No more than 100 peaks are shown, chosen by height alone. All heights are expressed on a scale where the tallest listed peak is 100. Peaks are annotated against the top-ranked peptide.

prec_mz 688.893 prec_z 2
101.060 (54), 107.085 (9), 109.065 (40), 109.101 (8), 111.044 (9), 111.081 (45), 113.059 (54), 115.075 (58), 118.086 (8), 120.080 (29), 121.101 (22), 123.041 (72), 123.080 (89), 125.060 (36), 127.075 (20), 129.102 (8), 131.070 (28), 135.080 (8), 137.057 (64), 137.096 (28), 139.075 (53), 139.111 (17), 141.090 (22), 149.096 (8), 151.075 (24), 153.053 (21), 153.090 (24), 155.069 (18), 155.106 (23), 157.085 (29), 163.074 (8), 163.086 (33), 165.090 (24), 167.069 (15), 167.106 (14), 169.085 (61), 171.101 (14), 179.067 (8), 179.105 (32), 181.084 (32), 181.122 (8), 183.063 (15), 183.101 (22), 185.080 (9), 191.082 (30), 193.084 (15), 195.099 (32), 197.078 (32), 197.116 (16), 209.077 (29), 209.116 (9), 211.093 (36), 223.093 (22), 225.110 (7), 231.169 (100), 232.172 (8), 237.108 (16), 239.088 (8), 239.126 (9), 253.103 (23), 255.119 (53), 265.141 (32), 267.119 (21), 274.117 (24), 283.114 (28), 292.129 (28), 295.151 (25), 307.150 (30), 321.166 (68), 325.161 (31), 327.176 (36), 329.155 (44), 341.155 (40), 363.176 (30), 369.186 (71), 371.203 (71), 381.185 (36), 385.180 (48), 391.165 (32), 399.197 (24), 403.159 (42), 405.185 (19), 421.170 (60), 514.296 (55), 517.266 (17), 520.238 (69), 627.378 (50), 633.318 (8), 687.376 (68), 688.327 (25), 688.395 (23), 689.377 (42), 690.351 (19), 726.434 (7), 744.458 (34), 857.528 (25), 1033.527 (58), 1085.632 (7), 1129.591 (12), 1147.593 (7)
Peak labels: y1 = 118.086; Imm-F = 120.080; a1 = 163.086; b1 = 191.082; y2 = 231.169; y2 isotope = 232.172; b2-H2O = 274.117; b2 = 292.129; b3-H2O = 403.159; b3 = 421.170; b9 2+ = 517.266; b4 = 520.238; b5 = 633.318; y7 = 744.458; b9 = 1033.527; b10-NH3 = 1129.591
Candidate peptides: {"[Carbamyl]-FTEVLKTNGLLV": 0.90}
PTMs: carbamylation on the N-terminus
Matched intensity: 18%
Bond coverage: 8 of 11
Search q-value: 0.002
Measured neutral mass: 1375.771 Da
Order not shown by the fragments: K6-G9

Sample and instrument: The study covers Homo sapiens and Mus musculus. Polysome or detergent-resistant aggregate proteins precipitated with methanol-chloroform, reduced, alkylated and trypsin digested in urea. Peptides were separated by nanoLC on a C18 EASY-Spray column and analysed by data-dependent MS/MS on a Q Exactive Plus or Orbitrap Elite. The sample: method: HCD, Orbitrap MS/MS peak list (MaxQuant). Proteolysis was carried out with trypsin. Fragment m/z values are singly charged equivalents where a charge could be assigned, and as recorded otherwise.